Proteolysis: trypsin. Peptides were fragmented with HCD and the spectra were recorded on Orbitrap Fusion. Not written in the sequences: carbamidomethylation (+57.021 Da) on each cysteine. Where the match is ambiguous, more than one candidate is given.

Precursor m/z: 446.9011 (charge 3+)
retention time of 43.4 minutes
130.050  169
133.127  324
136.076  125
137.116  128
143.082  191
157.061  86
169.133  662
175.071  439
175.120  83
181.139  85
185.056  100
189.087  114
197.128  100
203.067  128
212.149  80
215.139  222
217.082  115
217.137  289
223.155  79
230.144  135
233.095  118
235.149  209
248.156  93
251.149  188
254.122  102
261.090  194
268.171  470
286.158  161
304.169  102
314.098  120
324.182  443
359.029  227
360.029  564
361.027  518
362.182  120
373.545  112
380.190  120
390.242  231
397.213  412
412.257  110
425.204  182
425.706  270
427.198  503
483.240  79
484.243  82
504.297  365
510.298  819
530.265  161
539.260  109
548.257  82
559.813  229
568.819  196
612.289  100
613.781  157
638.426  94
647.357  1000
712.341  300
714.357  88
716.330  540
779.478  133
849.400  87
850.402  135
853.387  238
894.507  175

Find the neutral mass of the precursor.
The expression (m/z − 1.00728) × 3 evaluates to 1337.681 Da.

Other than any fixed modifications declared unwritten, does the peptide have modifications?
Yes: a SILAC label on K6 and a heavy SILAC label on R11.

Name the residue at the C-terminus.
Residue: arginine (R).

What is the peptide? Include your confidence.
* DSELDK[Label:2H(4)]HLESR[Label:13C(6)] (almost certain)

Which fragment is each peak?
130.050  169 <unassigned>
133.127  324 <unassigned>
136.076  125 <unassigned>
137.116  128 <unassigned>
143.082  191 <unassigned>
157.061  86 <unassigned>
169.133  662 <unassigned>
175.071  439 <a2+>
175.120  83 <unassigned>
181.139  85 <y1+>
185.056  100 <b2-H2O+>
189.087  114 <unassigned>
197.128  100 <unassigned>
203.067  128 <b2+>
212.149  80 <unassigned>
215.139  222 <unassigned>
217.082  115 <unassigned>
217.137  289 <unassigned>
223.155  79 <unassigned>
230.144  135 <unassigned>
233.095  118 <unassigned>
235.149  209 <unassigned>
248.156  93 <unassigned>
251.149  188 <unassigned>
254.122  102 <unassigned>
261.090  194 <unassigned>
268.171  470 <y2+>
286.158  161 <unassigned>
304.169  102 <unassigned>
314.098  120 <b3-H2O+>
324.182  443 <y5++>
359.029  227 <unassigned>
360.029  564 <unassigned>
361.027  518 <unassigned>
362.182  120 <unassigned>
373.545  112 <unassigned>
380.190  120 <y3-NH3+>
390.242  231 <y6++>
397.213  412 <y3+>
412.257  110 <unassigned>
425.204  182 <unassigned>
425.706  270 <unassigned>
427.198  503 <unassigned>
483.240  79 <unassigned>
484.243  82 <unassigned>
504.297  365 <y8++>
510.298  819 <y4+>
530.265  161 <unassigned>
539.260  109 <unassigned>
548.257  82 <unassigned>
559.813  229 <y9-H2O++>
568.819  196 <y9++>
612.289  100 <unassigned>
613.781  157 <unassigned>
638.426  94 <unassigned>
647.357  1000 <y5+>
712.341  300 <unassigned>
714.357  88 <unassigned>
716.330  540 <unassigned>
779.478  133 <y6+>
849.400  87 <unassigned>
850.402  135 <unassigned>
853.387  238 <unassigned>
894.507  175 <y7+>

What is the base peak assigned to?
The signal at m/z 647.357 corresponds to y5+, namely the last 5 residues (HLESR), charge 1+.